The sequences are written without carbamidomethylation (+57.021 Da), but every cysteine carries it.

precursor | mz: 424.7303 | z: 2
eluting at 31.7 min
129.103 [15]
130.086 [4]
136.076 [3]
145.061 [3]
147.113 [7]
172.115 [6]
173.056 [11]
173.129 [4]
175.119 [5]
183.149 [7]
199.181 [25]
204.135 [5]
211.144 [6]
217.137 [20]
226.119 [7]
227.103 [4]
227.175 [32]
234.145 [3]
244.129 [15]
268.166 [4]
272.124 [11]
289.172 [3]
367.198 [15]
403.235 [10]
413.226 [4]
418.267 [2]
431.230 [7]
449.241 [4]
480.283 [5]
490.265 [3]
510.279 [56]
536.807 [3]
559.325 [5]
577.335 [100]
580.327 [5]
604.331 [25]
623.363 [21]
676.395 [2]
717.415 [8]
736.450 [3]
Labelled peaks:
  129.10 y1-H2O
  130.09 y1-NH3
  136.08 imm(Y)
  145.06 a2
  147.11 y1
  173.06 b2
  244.13 a3
  268.17 internal PIG
  272.12 b3
  289.17 y5++
  367.20 y3
  431.23 internal PIGY
  480.28 y4
  577.34 y5
ID: DGVPIGYK
Confidence: 85%
Modifications: none
Calculated monoisotopic mass: 847.4440 Da
Cleavages seen: 5 of 7
Neutral mass: 847.446 Da
Order taken from the database: D1-G2, G6-Y7

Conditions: The specimen is from Homo sapiens. Fragmentation = HCD.